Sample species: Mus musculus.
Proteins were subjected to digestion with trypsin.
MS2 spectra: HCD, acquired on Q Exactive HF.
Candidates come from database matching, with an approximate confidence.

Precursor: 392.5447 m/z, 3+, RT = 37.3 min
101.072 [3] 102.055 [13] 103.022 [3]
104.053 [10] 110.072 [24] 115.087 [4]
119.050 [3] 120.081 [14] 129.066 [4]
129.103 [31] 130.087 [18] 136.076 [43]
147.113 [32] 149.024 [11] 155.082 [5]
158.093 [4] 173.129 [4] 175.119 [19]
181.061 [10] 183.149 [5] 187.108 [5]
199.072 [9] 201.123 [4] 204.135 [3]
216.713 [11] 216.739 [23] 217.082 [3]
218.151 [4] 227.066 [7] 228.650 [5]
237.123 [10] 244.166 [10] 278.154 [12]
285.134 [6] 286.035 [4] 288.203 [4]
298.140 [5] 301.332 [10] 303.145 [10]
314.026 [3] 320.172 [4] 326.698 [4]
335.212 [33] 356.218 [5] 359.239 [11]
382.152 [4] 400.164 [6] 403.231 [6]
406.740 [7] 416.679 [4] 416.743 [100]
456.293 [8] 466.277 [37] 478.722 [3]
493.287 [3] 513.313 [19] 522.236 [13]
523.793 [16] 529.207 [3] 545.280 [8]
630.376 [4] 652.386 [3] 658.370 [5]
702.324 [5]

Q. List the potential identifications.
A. EDVYRGPAIR
Match confidence: 99%

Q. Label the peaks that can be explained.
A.
- y7^2, 416.743
- imm(Y), 136.076
- y8^2, 466.277
- y6^2, 335.212
- y5, 513.313
- y1, 175.119
- y9^2, 523.793
- a1, 102.055
- y3, 359.239
- y4, 456.293
- b2-H2O, 227.066
- b6-H2O, 702.324
- y4^2, 228.650
- int(GP), 155.082
- y2, 288.203
- y6-NH3^2, 326.698
- y1-NH3, 158.093
- int(YR), 320.172
- a2, 217.082
- y6-NH3, 652.386

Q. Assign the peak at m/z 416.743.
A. m/z 416.743 is assigned as y7^2, that is, the last 7 residues (YRGPAIR), charge 2+.

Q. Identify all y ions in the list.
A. y1, y2, y3, y4, y5, y6, y7, y8 and y9.